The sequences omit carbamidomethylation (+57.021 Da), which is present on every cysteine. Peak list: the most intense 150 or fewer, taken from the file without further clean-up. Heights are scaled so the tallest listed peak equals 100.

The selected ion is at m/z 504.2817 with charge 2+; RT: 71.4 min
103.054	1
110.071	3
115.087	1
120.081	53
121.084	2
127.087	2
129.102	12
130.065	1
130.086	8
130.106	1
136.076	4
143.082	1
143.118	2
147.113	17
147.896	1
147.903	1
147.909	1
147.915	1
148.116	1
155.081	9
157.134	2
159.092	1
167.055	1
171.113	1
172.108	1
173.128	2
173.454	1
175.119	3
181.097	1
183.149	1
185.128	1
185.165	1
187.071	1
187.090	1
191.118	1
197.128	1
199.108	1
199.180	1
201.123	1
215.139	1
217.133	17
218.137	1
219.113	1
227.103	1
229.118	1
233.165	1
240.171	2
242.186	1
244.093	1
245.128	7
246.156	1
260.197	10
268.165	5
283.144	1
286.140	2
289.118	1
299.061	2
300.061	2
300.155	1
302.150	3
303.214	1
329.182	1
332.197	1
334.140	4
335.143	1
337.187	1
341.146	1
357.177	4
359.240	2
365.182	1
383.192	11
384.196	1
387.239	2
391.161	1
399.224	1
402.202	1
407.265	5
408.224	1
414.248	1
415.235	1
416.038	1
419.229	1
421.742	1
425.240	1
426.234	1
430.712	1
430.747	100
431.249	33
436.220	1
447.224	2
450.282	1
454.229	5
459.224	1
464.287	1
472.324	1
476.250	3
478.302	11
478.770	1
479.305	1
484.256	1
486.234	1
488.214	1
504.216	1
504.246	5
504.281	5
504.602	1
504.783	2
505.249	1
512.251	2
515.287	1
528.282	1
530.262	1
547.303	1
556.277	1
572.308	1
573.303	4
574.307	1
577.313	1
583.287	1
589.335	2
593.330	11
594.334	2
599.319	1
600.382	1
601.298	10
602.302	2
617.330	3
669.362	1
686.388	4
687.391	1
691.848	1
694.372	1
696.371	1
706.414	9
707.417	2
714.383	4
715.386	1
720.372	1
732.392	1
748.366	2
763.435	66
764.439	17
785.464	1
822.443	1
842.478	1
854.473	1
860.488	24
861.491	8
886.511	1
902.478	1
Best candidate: FPGLDAFLK
Est. probability: 99%
Mass error: +0.1 ppm
Explained intensity: 84%
Bonds covered: 8 of 8
Protein's organism: Sulfurospirillum multivorans
Order not fixed by the main ion series: none
Peak labels: y1 (147.113); y2 (260.197); y3 (407.265); y4 (478.302); y5 (593.330); y6 (706.414); y7 (763.435); y8 (860.488); y8^2+ (430.747); b2 (245.128); b3 (302.150); b4 (415.235); b5 (530.262); b6 (601.298); b7 (748.366); y1-H2O (129.102); y1-NH3 (130.086); y2-H2O (242.186); y8-H2O (842.478); y8-H2O^2+ (421.742); b5-H2O (512.251); b6-H2O (583.287); a2 (217.133); a4 (387.239); a6 (573.303); a7 (720.372); p^2+ (504.281); int(PG-CO) (127.087); int(GL-CO) (143.118); int(PG) (155.081); int(GL) (171.113); int(DA) (187.071); int(AF-CO) (191.118); int(LD-CO) (201.123); int(AF) (219.113); int(LD) (229.118); int(PGL) (268.165); int(GLD) (286.140); int(LDA) (300.155); int(AFL) (332.197); int(DAF) (334.140); int(GLDA) (357.177); int(PGLD) (383.192); int(LDAF) (447.224); int(PGLDA) (454.229); imm F (120.081); imm F M+1 (121.084); y1-H2O M+1 (130.106); a2 M+1 (218.137); int(DAF) M+1 (335.143); int(PGLD) M+1 (384.196); y8^2+ M+1 (431.249); y4 M+1 (479.305); p^2+ M+1 (504.783); a6 M+1 (574.307); y5 M+1 (594.334); b6 M+1 (602.302); y6 M+1 (707.417); y7 M+1 (764.439); y8 M+1 (861.491)

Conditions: The study covers Sulfurospirillum multivorans and Sulfurospirillum cavolei NBRC 109482. Sample details: material: cells; extract: crude extract, short SDS gel cleanup. The protease here was trypsin. Precursors were fragmented using HCD; instrument: Orbitrap Fusion.